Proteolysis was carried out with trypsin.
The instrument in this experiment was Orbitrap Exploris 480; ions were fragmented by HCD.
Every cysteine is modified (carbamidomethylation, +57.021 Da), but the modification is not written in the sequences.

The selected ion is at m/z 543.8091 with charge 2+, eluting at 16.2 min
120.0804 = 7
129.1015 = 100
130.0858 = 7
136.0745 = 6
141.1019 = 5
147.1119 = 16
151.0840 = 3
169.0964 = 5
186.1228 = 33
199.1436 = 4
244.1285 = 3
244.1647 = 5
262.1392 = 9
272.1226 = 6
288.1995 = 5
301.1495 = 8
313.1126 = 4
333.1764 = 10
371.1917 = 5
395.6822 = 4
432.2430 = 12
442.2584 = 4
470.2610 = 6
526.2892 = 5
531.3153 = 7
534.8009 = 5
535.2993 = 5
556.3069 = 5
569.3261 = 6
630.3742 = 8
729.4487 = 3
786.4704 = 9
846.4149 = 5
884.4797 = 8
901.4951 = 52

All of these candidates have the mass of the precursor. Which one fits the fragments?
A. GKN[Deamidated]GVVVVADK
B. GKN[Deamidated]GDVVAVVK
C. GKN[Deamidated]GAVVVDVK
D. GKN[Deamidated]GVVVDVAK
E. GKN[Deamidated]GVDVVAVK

Which one? A, GKN[Deamidated]GVVVVADK. The matched b and y ions number 12 for A, 6 for B, 6 for C, 10 for D and 7 for E.

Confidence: 99%
Peak annotations:
y1-H2O+: 129.1015
y1-NH3+: 130.0858
y1+: 147.1119
b2-NH3+: 169.0964
b2+: 186.1228
int VV: 199.1436
y2-H2O+: 244.1285
y2+: 262.1392
int N[Deamidated]GV: 272.1226
b3+: 301.1495
y3+: 333.1764
int N[Deamidated]GVV: 371.1917
y4+: 432.2430
y5+: 531.3153
parent-H2O++: 534.8009
parent-NH3++: 535.2993
b6+: 556.3069
y6+: 630.3742
y7+: 729.4487
y8+: 786.4704
y9+: 901.4951